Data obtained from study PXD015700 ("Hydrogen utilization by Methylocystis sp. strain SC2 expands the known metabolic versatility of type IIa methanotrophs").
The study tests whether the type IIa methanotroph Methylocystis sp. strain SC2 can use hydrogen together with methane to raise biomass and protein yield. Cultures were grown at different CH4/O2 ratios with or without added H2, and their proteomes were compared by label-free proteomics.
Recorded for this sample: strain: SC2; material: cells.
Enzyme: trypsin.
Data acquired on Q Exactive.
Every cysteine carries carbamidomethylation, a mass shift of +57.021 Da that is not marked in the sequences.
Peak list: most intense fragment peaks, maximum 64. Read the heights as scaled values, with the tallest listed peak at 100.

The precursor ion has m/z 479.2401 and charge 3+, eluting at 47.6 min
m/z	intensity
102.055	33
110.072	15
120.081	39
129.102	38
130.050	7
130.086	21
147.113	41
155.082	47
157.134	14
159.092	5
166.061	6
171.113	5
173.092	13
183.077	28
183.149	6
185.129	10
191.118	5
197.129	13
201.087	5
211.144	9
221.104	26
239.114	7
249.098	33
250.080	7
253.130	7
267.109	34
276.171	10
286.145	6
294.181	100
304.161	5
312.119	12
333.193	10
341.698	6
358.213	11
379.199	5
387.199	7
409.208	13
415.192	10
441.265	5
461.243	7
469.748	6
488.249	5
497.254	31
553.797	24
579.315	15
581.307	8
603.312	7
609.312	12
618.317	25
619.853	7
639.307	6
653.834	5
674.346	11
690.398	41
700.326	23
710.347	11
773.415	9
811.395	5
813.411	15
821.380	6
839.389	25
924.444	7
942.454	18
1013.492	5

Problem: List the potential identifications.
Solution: EAEIREEVADFK 0.99

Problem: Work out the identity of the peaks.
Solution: 102.055 -> a1, 120.081 -> imm. F, 129.102 -> y1-H2O, 130.086 -> y1-NH3, 147.113 -> y1, 171.113 -> int VA, 173.092 -> a2, 183.077 -> b2-H2O, 201.087 -> b2, 276.171 -> y2-H2O, 294.181 -> y2, 312.119 -> b3-H2O, 409.208 -> y3, 415.192 -> int REE, 488.249 -> y8-H2O++, 497.254 -> y8++, 553.797 -> y9++, 579.315 -> y5, 581.307 -> b5-H2O, 609.312 -> y10-H2O++, 618.317 -> y10++, 653.834 -> y11++, 710.347 -> b6-H2O, 839.389 -> b7-H2O

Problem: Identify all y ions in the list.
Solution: y1, y2, y3, y5, y8, y9, y10 and y11.